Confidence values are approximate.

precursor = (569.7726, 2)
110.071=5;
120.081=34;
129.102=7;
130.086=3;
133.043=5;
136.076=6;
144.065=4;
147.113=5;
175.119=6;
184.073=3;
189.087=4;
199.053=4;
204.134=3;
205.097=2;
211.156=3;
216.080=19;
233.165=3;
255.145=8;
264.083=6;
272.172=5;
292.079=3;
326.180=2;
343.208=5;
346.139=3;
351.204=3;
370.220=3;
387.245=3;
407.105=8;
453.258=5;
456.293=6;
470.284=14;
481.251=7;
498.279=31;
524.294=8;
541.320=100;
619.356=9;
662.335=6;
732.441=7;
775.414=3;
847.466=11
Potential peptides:
1) C(+57.02)MDLYLAPR | very strong, 99%
Modified residues: carbamidomethylation on C1; Formula: C49H79N13O14S2; Calculated mass: 1137.5311 Da; Backbone bonds with an ion: 7 of 8; Organism: Neurospora crassa; Neutral mass: 1137.531 Da; Order not shown by the fragments: C1-M2
Fragment assignments: a1 (133.04) | imm Y (136.08) | y1 (175.12) | y2-NH3 (255.15) | a2 (264.08) | y2 (272.17) | b2 (292.08) | y3-NH3 (326.18) | y3 (343.21) | b3 (407.11) | y4 (456.29) | y5 (619.36) | y6 (732.44) | y7 (847.47)

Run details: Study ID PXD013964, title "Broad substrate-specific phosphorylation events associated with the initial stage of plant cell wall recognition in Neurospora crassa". Sample species: Neurospora crassa. Sample details: strain: FGSC 2489; genotype: wild type; medium: Vogel's salts, pre-grown on 2% sucrose; treatment: glucomannodextrins; dose: 2 mM; time: 2 minute. Proteolytic enzyme: trypsin. Spectra were acquired on Q Exactive.